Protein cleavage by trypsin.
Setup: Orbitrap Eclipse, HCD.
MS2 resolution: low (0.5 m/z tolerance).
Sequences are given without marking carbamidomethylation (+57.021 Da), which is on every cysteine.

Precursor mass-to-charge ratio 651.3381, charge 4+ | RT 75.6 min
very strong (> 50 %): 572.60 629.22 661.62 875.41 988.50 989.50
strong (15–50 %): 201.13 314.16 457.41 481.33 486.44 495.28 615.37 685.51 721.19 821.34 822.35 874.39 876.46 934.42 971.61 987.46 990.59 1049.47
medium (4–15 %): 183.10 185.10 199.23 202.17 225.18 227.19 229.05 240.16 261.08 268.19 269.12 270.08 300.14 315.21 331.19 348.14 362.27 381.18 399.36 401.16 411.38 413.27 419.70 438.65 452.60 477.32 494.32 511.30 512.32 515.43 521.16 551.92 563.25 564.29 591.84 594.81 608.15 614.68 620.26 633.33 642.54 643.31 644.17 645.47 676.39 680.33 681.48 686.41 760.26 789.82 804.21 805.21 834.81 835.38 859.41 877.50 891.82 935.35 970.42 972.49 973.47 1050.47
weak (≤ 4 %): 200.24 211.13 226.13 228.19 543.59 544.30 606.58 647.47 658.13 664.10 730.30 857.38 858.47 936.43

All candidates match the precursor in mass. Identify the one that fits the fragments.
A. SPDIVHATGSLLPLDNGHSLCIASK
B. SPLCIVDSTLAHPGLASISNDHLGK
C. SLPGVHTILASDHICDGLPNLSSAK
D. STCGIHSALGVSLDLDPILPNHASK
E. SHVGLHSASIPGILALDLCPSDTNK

Answer: E
Matched b and y ion counts: 15 for A, 11 for B, 12 for C, 4 for D and 35 for E.

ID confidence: 99%
Fragment assignments: 261.08 (y2 +NK), 362.27 (y3 +T), 477.32 (y4 +D), 331.19 (y6++ +PS), 821.34 (y7 +C), 411.38 (y7++), 934.42 (y8 +L), 1049.47 (y9 +D), 225.18 (b2 +SH), 381.18 (b4 +VG), 494.32 (b5 +L), 495.28 (b10++), 572.60 (b12++ +PG), 629.22 (b13++ +I), 419.70 (b13+++), 685.51 (b14++ +L), 457.41 (b14+++), 721.19 (b15++ +A), 835.38 (b17++ +LD), 971.61 (b19++ or b10-H2O), 822.35 (y7 M+1), 935.35 (y8 M+1), 1050.47 (y9 M+1)